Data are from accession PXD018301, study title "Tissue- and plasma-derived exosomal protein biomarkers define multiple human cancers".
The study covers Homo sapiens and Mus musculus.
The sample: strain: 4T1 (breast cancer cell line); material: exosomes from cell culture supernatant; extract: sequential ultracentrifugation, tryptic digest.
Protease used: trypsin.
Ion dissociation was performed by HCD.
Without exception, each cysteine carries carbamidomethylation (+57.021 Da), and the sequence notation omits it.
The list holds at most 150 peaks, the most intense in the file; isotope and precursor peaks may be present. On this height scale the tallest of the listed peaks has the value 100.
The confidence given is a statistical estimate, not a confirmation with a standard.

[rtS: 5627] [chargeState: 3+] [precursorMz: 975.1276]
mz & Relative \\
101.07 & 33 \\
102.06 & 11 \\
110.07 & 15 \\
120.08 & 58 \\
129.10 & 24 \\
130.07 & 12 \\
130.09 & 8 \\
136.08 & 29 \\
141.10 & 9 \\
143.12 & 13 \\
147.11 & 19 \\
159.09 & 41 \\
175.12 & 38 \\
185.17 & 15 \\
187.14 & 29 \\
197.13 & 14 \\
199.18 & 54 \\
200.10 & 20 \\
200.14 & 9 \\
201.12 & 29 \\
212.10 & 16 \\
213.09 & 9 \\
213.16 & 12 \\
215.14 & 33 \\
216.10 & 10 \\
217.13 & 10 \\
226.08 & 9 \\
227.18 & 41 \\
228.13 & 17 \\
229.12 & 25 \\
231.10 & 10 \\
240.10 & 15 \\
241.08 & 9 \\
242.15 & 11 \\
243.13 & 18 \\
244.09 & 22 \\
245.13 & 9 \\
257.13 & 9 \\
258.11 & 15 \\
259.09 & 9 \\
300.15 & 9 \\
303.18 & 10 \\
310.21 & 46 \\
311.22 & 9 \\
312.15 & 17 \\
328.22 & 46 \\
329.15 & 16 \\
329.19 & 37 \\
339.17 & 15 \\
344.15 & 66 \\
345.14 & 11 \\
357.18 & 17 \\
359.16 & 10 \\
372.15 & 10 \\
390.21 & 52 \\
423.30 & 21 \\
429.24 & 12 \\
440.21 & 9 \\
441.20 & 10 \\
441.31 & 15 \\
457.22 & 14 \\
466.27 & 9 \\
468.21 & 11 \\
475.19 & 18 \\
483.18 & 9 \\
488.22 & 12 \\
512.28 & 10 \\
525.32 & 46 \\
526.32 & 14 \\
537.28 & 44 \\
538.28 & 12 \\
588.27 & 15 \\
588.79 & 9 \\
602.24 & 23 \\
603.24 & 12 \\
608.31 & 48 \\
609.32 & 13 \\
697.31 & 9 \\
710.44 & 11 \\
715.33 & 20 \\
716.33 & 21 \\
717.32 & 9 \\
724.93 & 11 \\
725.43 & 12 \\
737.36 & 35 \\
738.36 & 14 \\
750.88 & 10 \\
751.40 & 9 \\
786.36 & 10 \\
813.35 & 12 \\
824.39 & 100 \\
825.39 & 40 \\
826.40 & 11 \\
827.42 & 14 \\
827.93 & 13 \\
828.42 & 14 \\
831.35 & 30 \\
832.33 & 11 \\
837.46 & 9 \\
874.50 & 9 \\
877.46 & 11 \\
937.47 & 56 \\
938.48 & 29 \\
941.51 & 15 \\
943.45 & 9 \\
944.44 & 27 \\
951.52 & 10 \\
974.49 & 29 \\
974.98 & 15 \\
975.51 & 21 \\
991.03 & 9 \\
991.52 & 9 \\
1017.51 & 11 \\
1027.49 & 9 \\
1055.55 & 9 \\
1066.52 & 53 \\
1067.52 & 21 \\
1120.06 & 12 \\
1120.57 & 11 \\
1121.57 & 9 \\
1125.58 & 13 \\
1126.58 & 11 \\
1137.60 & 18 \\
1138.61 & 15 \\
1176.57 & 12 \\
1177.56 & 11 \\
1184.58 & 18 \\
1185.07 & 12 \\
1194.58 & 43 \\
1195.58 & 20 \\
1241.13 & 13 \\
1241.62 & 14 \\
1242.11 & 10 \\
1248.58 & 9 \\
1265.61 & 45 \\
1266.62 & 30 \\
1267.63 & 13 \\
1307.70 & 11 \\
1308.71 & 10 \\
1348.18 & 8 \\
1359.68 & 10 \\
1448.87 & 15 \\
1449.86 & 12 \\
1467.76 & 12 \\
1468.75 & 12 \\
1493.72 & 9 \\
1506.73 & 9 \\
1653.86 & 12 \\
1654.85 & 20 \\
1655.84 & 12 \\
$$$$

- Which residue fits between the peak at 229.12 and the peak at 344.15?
  The match is aspartate (D): gap 115.03, residue mass 115.03.

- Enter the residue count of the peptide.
  A total of 25 residues.

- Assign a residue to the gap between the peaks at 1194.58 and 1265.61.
  Observed 71.03, residue mass 71.04, matched to alanine (A).

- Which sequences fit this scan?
  IDDLMQDITEQQDIAQEISEAFSQR
Posterior probability: 0.99

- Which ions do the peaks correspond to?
  101.07 (imm(Q)); 102.06 (imm(E)); 120.08 (imm(F)); 175.12 (y1); 201.12 (a2); 229.12 (b2); 300.15 (internal-DIA); 303.18 (y2); 329.15 (internal-AQE); 344.15 (b3); 357.18 (internal-QDI); 359.16 (internal-TEQ); 372.15 (internal-QQD); 390.21 (y3); 475.19 (internal-DDLM); 488.22 (internal-DLMQ); 537.28 (y4); 588.27 (b5); 588.79 (y10-H2O++); 608.31 (y5); 609.32 (y5 M+1); 716.33 (b6); 737.36 (y6); 738.36 (y6 M+1); 813.35 (b7-H2O); 824.39 (y7); 825.39 (y7 M+1); 826.40 (y7 M+2); 831.35 (b7); 937.47 (y8); 938.48 (y8 M+1); 944.44 (b8); 1066.52 (y9); 1067.52 (y9 M+1); 1176.57 (y10-H2O); 1177.56 (y10-NH3); 1194.58 (y10); 1195.58 (y10 M+1); 1248.58 (y11-NH3); 1265.61 (y11); 1266.62 (y11 M+1); 1267.63 (y11 M+2); 1493.72 (y13)